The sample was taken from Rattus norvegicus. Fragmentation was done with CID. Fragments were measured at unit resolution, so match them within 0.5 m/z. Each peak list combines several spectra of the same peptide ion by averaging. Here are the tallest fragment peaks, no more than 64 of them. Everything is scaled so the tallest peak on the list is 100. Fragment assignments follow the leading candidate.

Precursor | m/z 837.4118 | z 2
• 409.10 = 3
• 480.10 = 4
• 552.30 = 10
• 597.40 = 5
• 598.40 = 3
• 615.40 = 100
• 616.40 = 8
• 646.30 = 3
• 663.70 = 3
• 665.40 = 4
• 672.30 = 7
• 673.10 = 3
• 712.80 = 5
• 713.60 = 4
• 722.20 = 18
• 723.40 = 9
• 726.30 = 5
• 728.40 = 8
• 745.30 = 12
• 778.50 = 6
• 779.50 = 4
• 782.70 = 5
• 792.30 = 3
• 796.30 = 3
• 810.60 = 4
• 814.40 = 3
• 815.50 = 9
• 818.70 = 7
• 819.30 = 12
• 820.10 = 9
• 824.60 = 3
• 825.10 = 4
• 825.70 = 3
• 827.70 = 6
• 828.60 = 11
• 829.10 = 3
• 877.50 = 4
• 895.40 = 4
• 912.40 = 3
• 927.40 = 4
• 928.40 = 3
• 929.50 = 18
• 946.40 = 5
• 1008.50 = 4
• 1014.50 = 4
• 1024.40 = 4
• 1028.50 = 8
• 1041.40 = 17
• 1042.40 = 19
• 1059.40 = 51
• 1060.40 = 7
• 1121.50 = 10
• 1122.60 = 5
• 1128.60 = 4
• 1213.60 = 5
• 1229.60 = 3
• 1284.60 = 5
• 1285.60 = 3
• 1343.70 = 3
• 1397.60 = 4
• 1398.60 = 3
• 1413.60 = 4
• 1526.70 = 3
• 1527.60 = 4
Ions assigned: y6 at 615.40, y7 at 728.40, y8 at 815.50, y9 at 929.50, y10 at 1028.50, b6 at 646.30, b7 at 745.30, b9 at 946.40, b10 at 1059.40, b14 at 1413.60, b15 at 1527.60, y6-H2O at 597.40, y9-NH3 at 912.40, b10-H2O at 1041.40, b10-NH3 at 1042.40, precursor-H2O^2 at 828.60, y6+i at 616.40, b10+i at 1060.40
Best match: DICEGQVNSLPGSINK
Assignment confidence: 0.99
Formula: C69H116N20O26S | Theoretical neutral mass: 1672.8090 Da | Intensity explained: 56% | Bond coverage: 7 of 15 | Organism: Rattus norvegicus